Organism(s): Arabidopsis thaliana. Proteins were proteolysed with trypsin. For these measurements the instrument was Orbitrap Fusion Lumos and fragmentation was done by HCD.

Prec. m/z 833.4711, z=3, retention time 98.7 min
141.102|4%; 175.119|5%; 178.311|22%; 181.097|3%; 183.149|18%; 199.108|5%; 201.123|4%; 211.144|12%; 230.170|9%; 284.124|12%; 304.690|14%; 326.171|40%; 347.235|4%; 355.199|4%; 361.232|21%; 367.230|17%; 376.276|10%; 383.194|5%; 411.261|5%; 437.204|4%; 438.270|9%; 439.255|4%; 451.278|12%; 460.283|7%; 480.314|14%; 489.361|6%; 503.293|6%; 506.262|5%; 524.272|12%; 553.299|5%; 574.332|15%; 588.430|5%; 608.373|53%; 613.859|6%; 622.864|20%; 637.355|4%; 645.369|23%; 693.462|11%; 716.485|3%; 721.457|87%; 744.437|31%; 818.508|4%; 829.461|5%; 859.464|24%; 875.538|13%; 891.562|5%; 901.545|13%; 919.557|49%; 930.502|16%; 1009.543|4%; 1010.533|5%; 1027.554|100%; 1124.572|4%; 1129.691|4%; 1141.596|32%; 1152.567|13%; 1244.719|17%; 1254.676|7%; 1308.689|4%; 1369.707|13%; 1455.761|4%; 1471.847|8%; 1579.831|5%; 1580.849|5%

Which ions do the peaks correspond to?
{"y1": 175.119, "PT-H2O internal": 181.097, "LP-CO internal": 183.149, "PT internal": 199.108, "LP internal": 211.144, "cleaved tag": 230.170, "PAD internal": 284.124, "b3++": 304.690, "PID internal": 326.171, "b4++": 361.232, "b1": 367.230, "PADV internal": 383.194, "PIDI internal": 439.255, "b6-H2O++": 451.278, "b6++": 460.283, "b2": 480.314, "y4": 503.293, "PTPID internal": 524.272, "PIDIN internal": 553.299, "y5": 574.332, "b3": 608.373, "b9-H2O++": 613.859, "b9++": 622.864, "PTPIDI internal": 637.355, "y6": 645.369, "a4": 693.462, "b4": 721.457, "y7": 744.437, "b5": 818.508, "y8": 859.464, "a6": 891.562, "b6-H2O": 901.545, "b6": 919.557, "y9": 930.502, "y10-H2O": 1009.543, "y10-NH3": 1010.533, "y10": 1027.554, "y11-NH3": 1124.572, "b8": 1129.691, "y11": 1141.596, "b9": 1244.719, "y12": 1254.676, "y13": 1369.707, "b11": 1471.847}

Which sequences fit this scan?
[+229.1629]-HLQLPTPIDINPADVAATLNR
Confidence: 0.99

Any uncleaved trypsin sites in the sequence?
Count: 0.

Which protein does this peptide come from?
(thale cress) hypothetical protein (AT9943_LOCUS13494, A0A7G2EWY9), residues 805 to 825 (not unique: other genes encoding it, 7).

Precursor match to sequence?
Calculated m/z 833.4691 implies an error of +2.4 ppm.